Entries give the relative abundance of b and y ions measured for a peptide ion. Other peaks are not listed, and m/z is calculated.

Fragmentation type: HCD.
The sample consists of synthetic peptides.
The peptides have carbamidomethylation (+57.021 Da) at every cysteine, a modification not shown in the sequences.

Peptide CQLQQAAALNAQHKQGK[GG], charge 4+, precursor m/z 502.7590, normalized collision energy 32
261.156(0.280) (y1+), 289.096(0.640) (b2+), 318.177(0.180) (y2+), 402.181(0.770) (b3+), 427.234(0.040) (y11+++), 446.236(0.110) (y3+), 455.746(0.150) (y7++), 512.768(0.480) (y8++), 530.239(0.780) (b4+), 564.286(0.070) (b15+++),
569.310(0.640) (y9++), 574.331(0.270) (y4+), 604.828(0.950) (y10++), 640.347(1.000) (y11++), 658.298(0.480) (b5+), 675.865(0.370) (y12++), 711.390(0.420) (y5+), 729.335(0.150) (b6+), 839.448(0.080) (y6+), 910.485(0.190) (y7+),
1024.528(0.190) (y8+)

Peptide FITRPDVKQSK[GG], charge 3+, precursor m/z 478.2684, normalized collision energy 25
259.658(0.010) (b4++), 261.160(0.130) (b2+), 348.188(0.030) (y2+), 352.208(0.050) (y5++), 458.248(0.010) (y7++), 476.246(0.010) (y3+), 518.309(0.010) (b4+), 536.299(0.010) (y8++), 543.309(0.010) (b9++), 586.823(1.000) (y9++),
604.341(0.020) (y4+), 615.361(0.090) (b5+), 643.365(0.250) (y10++), 703.410(0.010) (y5+), 730.388(0.170) (b6+), 829.457(0.020) (b7+), 915.489(0.010) (y7+), 957.552(0.020) (b8+)

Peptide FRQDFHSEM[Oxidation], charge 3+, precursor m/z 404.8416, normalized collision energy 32
166.053(0.160) (y1+), 216.621(0.030) (b3++), 274.135(0.060) (b4++), 304.177(0.170) (b2+), 416.198(0.220) (b6++), 432.235(0.080) (b3+), 459.714(0.180) (b7++), 524.236(0.040) (b8++), 547.262(1.000) (b4+), 694.331(0.330) (b5+)

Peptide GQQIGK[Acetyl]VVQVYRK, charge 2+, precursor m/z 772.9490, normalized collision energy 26
147.113(0.020) (y1+), 186.087(0.180) (b2+), 303.214(0.130) (y2+), 314.146(0.550) (b3+), 427.230(0.150) (b4+), 466.277(0.190) (y3+), 484.251(0.030) (b5+), 559.838(0.060) (y9++), 565.346(0.150) (y4+), 616.380(0.150) (y10++),
654.357(0.100) (b6+), 680.409(0.540) (y11++), 693.404(0.330) (y5+), 699.896(0.030) (b12++), 753.425(0.120) (b7+), 792.473(0.390) (y6+), 852.494(0.100) (b8+), 891.541(0.370) (y7+), 980.552(0.020) (b9+), 1061.647(0.140) (y8+),
1079.621(0.040) (b10+), 1118.668(1.000) (y9+), 1231.752(0.360) (y10+), 1359.811(0.130) (y11+)

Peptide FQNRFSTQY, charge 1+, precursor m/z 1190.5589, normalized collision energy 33
276.134(0.800) (b2+), 310.140(0.180) (y2+), 390.177(0.250) (b3+), 546.278(1.000) (b4+), 780.379(0.240) (b6+), 801.389(0.240) (y6+), 881.426(0.210) (b7+), 915.432(0.210) (y7+), 1009.485(0.810) (b8+)

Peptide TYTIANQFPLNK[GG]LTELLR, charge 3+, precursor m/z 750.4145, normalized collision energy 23
175.119(0.030) (y1+), 265.118(0.300) (b2+), 288.203(0.010) (y2+), 366.166(0.160) (b3+), 401.287(0.020) (y3+), 479.250(0.040) (b4+), 493.803(0.020) (y7++), 530.330(0.020) (y4+), 550.287(0.040) (b5+), 550.825(0.030) (y8++),
607.367(0.010) (y9++), 631.377(0.070) (y5+), 655.893(0.230) (y10++), 664.330(0.010) (b6+), 729.427(0.170) (y11++), 753.391(0.020) (b12++), 792.389(0.030) (b7+), 793.457(0.050) (y12++), 809.933(0.010) (b13++), 850.478(0.310) (y13++),
885.997(0.630) (y14++), 939.457(0.030) (b8+), 942.539(0.320) (y15++), 986.599(0.020) (y7+), 993.063(1.000) (y16++), 1074.594(0.010) (y17++), 1100.642(0.010) (y8+), 1310.779(0.090) (y10+), 1457.848(0.010) (y11+)

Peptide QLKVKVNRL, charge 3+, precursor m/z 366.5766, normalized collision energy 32
242.150(0.010) (b2+), 251.161(0.020) (y4++), 288.203(0.050) (y2+), 315.208(0.110) (y5++), 364.742(0.060) (y6++), 402.246(0.750) (y3+), 428.790(0.150) (y7++), 469.313(0.030) (b4+), 483.814(0.020) (b8++), 485.332(0.030) (y8++),
501.314(1.000) (y4+), 629.409(0.410) (y5+), 728.478(0.240) (y6+)

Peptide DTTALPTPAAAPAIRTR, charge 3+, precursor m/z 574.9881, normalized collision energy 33
175.119(0.010) (y1+), 217.082(0.040) (b2+), 318.130(0.040) (b3+), 357.224(0.010) (y6++), 389.167(0.080) (b4+), 502.251(0.020) (b5+), 512.307(0.460) (y10++), 562.830(0.080) (y11++), 611.357(1.000) (y12++), 667.899(0.180) (y13++),
703.417(0.090) (y14++), 713.442(0.070) (y6+), 753.941(0.080) (y15++), 784.479(0.030) (y7+), 855.516(0.020) (y8+), 1023.606(0.050) (y10+)

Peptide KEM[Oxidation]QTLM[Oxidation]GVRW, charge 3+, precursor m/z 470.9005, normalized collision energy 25
205.097(0.020) (y1+), 267.123(0.020) (b4++), 317.647(0.260) (b5++), 332.665(0.170) (y5++), 361.198(0.070) (y2+), 374.189(0.050) (b6++), 389.207(0.080) (y6++), 405.180(0.030) (b3+), 439.731(0.020) (y7++), 447.707(0.050) (b7++),
460.267(0.040) (y3+), 517.288(0.690) (y4+), 533.239(0.080) (b4+), 603.802(0.030) (b10++), 634.286(0.480) (b5+), 664.324(1.000) (y5+), 747.371(0.170) (b6+), 777.408(0.060) (y6+)

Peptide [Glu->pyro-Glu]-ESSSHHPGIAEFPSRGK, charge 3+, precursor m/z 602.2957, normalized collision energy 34
147.113(0.060) (y1+), 199.071(0.010) (b2+), 204.134(0.020) (y2+), 272.664(0.210) (y5++), 324.130(0.030) (b6++), 346.198(0.120) (y6++), 360.235(0.010) (y3+), 372.657(0.010) (b7++), 401.167(0.540) (b8++), 446.238(0.060) (y8++),
447.267(0.100) (y4+), 457.709(0.340) (b9++), 493.228(0.320) (b10++), 510.194(0.180) (b5+), 544.320(1.000) (y5+), 557.749(0.360) (b11++), 579.817(0.110) (y11++), 631.283(0.030) (b12++), 647.253(0.500) (b6+), 648.346(0.020) (y12++),
691.389(0.420) (y6+), 744.306(0.010) (b7+), 801.327(0.200) (b8+), 820.431(0.280) (y7+), 891.468(0.290) (y8+), 914.411(0.110) (b9+), 985.449(0.070) (b10+), 1004.552(0.050) (y9+), 1061.574(0.040) (y10+), 1114.491(0.140) (b11+),
1158.627(0.030) (y11+), 1261.560(0.020) (b12+)